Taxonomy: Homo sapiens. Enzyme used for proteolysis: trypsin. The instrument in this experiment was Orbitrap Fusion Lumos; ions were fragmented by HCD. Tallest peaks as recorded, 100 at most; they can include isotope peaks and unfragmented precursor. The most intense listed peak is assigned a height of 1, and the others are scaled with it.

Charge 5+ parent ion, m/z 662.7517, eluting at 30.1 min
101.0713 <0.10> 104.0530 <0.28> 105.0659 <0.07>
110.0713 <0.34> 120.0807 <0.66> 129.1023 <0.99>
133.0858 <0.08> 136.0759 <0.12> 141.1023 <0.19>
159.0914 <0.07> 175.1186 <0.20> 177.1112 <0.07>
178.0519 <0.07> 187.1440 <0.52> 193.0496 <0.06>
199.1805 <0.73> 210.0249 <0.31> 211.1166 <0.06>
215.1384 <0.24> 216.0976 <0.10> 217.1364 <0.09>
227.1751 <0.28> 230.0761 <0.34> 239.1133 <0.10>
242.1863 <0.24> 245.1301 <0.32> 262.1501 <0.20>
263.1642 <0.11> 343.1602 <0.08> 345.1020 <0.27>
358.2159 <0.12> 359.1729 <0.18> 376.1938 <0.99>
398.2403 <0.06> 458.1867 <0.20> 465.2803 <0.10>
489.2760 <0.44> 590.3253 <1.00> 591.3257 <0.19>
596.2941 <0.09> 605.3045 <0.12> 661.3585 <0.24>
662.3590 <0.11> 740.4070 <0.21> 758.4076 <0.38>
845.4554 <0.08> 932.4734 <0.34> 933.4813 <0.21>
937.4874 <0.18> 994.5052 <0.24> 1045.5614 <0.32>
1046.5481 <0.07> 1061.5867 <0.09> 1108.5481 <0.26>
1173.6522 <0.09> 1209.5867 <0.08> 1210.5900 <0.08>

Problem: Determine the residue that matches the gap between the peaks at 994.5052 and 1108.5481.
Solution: Observed difference: 114.0429. Matching residue: asparagine (N). Residue mass: 114.0429.

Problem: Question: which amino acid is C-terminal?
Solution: R (arginine).

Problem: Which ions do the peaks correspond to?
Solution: 175.12 -> y1+ +R | 262.15 -> y2+ +S | 376.19 -> y3+ +N | 489.28 -> y4+ +L | 590.33 -> y5+ +T | 758.41 -> y7+ +PA | 845.46 -> y8+ +S | 932.47 -> y9+ +S | 1045.56 -> y10+ +L | 1173.65 -> y11+ +K | 227.18 -> b2+ +II | 465.28 -> b4+ +TH | 937.49 -> b8+ | 994.51 -> b9+ +G | 1108.55 -> b10+ +N | 1209.59 -> b11+ +T | 605.30 -> b11++ | 740.41 -> y7-H2O+ | 596.29 -> b11-H2O++ | 199.18 -> a2+ | 187.14 -> int. IT-CO | 211.12 -> int. TH-CO | 215.14 -> int. IT | 216.10 -> int. NT | 217.14 -> int. IM-CO | 230.08 -> int. DN | 239.11 -> int. TH | 242.19 -> int. IK | 245.13 -> int. IM | 343.16 -> int. LDN | 345.10 -> int. DND | 358.22 -> int. IML | 359.17 -> int. PNF | 458.19 -> int. LDND | 104.05 -> Imm-M | 110.07 -> Imm-H | 120.08 -> Imm-F | 591.33 -> y5+ isotope | 933.48 -> y9+ isotope | 1210.59 -> b11+ isotope

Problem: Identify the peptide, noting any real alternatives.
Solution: IITHPNFNGNTLDNDIMLIKLSSPATLNSR
Conf.: 0.99

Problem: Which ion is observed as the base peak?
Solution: At m/z 590.3253: y5+, corresponding to the last 5 residues (TLNSR), charge 1+.

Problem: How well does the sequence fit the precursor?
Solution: The theoretical m/z is 662.7510, which gives an error of +1.0 ppm.